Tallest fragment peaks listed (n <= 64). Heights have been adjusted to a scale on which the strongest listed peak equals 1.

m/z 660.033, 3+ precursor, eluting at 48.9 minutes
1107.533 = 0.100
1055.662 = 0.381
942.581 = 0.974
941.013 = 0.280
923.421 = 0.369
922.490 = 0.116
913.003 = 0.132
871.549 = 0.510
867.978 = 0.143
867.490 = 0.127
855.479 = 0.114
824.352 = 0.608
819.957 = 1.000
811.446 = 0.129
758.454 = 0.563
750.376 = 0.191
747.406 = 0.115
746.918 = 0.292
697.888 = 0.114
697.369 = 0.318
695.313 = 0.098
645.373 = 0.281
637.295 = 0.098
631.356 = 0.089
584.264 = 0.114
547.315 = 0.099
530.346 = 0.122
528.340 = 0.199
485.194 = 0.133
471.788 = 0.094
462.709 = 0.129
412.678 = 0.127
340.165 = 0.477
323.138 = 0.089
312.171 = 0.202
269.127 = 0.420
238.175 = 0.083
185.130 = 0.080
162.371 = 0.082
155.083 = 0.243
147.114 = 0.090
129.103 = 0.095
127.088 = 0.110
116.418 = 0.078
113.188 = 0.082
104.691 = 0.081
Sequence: PGNAPEEEVLALIDRLNK
Estimated confidence: 0.90
PTMs: none; Calculated mass: 1977.0531 Da; Share of listed intensity explained: 76%; Backbone bonds with an ion: 13 of 17; From protein: Bifunctional protein FolD (folD, A0A1M6I5N1); Location: 70-87; Measured neutral mass: 1977.077 Da; Peptide ends: one end was not made by the enzyme; Order taken from the database: P5-E7, R15-N17
Peak assignments:
147.114: y1
530.346: y4
645.373: y5
758.454: y6
871.549: y7
942.581: y8
471.788: y8++
1055.662: y9
528.340: y9++
819.957: y14++
855.479: y15++
941.013: y17++
155.083: b2
269.127: b3
340.165: b4
695.313: b7
824.352: b8
923.421: b9
1107.533: b11
129.103: y1-H2O
811.446: y14-NH3++
323.138: b4-NH3
127.088: a2
312.171: a4
185.130: int. LA
485.194: int. PEEE
584.264: int. PEEEV

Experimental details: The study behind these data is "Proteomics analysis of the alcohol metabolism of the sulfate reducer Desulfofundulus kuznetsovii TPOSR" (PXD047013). The analysed material came from Desulfofundulus sp. TPOSR. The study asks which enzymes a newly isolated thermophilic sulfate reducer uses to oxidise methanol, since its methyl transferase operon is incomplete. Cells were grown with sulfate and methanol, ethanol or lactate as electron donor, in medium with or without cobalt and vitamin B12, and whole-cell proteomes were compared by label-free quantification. Sample conditions: strain: TPOSR (DSM 110707); genome: GCF_011393055.1; material: cells; treatment: methanol (20 mM) as electron donor; time: mid-exponential phase. The sample was digested using trypsin. Acquired on Orbitrap Exploris 480 with HCD.